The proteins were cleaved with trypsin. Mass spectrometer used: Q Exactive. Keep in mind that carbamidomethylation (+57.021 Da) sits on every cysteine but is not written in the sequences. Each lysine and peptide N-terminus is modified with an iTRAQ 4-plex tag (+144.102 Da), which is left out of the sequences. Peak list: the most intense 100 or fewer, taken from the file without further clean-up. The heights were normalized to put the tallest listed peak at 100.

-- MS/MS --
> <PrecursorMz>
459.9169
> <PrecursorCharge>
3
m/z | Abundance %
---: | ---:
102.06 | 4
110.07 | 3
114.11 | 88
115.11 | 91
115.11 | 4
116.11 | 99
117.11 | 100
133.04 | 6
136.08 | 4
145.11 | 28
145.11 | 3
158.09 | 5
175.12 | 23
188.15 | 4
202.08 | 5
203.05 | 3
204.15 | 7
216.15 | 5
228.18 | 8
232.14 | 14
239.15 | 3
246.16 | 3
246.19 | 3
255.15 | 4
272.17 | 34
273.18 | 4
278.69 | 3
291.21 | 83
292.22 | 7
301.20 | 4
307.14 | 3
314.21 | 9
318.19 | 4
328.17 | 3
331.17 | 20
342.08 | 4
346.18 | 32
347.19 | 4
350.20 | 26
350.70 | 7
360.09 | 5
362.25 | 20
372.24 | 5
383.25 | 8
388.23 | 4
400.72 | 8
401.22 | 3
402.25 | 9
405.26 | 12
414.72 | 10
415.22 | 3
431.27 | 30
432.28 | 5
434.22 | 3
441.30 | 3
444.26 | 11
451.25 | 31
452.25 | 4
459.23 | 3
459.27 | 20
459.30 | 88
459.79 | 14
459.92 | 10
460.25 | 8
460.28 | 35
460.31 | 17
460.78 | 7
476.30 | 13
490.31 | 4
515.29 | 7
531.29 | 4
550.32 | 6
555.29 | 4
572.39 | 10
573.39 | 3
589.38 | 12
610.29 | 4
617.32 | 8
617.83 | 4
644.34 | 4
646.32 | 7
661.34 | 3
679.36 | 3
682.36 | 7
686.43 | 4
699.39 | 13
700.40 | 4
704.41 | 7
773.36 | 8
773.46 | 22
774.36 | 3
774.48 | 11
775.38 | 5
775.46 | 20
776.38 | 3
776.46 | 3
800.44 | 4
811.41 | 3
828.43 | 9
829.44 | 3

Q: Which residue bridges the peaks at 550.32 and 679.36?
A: With a residue mass of 129.04, glutamate (E) matches the gap of 129.04.

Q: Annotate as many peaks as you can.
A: y(1) +K = 291.21 | y(2) +C = 451.25 | y(3) +V = 550.32 | y(4) +E = 679.36 | b(5) = 699.39 | b(5)^2 = 350.20 | b(6) +E = 828.43 | b(6)^2 = 414.72 | y(2)-NH3 = 434.22 | y(4)-H2O = 661.34 | y(4)-H2O^2 = 331.17 | y(5)-H2O = 776.38 | b(2)-NH3 = 383.25 | b(5)-NH3 = 682.36 | b(6)-NH3 = 811.41 | a(6) = 800.44 | parent^3 = 459.92 | immonium E = 102.06 | immonium C(cam) = 133.04 | whole tag = 145.11 | reporter = 114.11 | reporter = 115.11 | reporter = 115.11 | reporter = 116.11 | reporter = 117.11 | y(1)+i = 292.22 | b(5)^2+i = 350.70 | b(6)^2+i = 415.22 | y(2)+i = 452.25 | parent^3+i = 460.25 | b(5)+i = 700.40 | b(6)+i = 829.44

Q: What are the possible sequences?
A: VRPSDEVCK (99%)

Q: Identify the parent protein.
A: Cystathionine beta-synthase (Cbs, Q91WT9), residues 469 to 477.